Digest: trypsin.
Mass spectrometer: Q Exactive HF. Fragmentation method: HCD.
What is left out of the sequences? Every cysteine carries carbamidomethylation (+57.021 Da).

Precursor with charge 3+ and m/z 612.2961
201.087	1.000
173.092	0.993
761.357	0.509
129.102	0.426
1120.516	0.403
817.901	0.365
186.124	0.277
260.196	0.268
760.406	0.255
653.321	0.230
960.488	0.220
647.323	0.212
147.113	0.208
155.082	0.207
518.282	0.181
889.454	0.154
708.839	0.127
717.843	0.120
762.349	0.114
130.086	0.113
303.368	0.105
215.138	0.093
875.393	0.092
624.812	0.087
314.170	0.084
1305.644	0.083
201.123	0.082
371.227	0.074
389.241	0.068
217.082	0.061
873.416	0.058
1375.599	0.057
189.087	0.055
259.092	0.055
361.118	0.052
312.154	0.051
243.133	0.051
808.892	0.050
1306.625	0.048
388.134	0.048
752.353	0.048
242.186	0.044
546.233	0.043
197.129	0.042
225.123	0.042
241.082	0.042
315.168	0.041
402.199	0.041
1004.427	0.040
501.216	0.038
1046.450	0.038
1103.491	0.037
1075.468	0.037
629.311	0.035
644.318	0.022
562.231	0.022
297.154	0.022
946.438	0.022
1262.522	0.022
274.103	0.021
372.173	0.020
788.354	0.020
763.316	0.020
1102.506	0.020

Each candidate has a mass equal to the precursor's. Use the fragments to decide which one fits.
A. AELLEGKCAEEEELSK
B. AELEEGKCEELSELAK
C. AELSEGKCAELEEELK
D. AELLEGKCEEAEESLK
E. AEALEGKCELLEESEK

C fits best. Matching b and y ions: 5 for A, 7 for B, 21 for C, 7 for D and 3 for E.

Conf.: 0.99
Ion assignments: {"147.113": "y1", "260.196": "y2", "389.241": "y3", "518.282": "y4", "647.323": "y5", "760.406": "y6", "889.454": "y7", "960.488": "y8", "1120.516": "y9", "624.812": "y10++", "1305.644": "y11", "653.321": "y11++", "717.843": "y12++", "761.357": "y13++", "817.901": "y14++", "201.087": "b2", "314.170": "b3", "875.393": "b8", "946.438": "b9", "1075.468": "b10", "788.354": "b14++", "129.102": "y1-H2O", "130.086": "y1-NH3", "242.186": "y2-H2O", "371.227": "y3-H2O", "629.311": "y5-H2O", "1102.506": "y9-H2O", "1103.491": "y9-NH3", "644.318": "y11-H2O++", "708.839": "y12-H2O++", "752.353": "y13-H2O++", "808.892": "y14-H2O++", "873.416": "y15-H2O++", "173.092": "a2", "186.124": "int. GK", "189.087": "int. SE-CO", "201.123": "int. LS", "215.138": "int. EL-CO", "217.082": "int. SE", "225.123": "int. EL-H2O", "241.082": "int. EE-H2O", "243.133": "int. EL", "259.092": "int. EE", "274.103": "int. SEG", "297.154": "int. EGK-H2O", "315.168": "int. EGK", "361.118": "int. CAE", "388.134": "int. EEE", "402.199": "int. SEGK", "501.216": "int. ELEE"}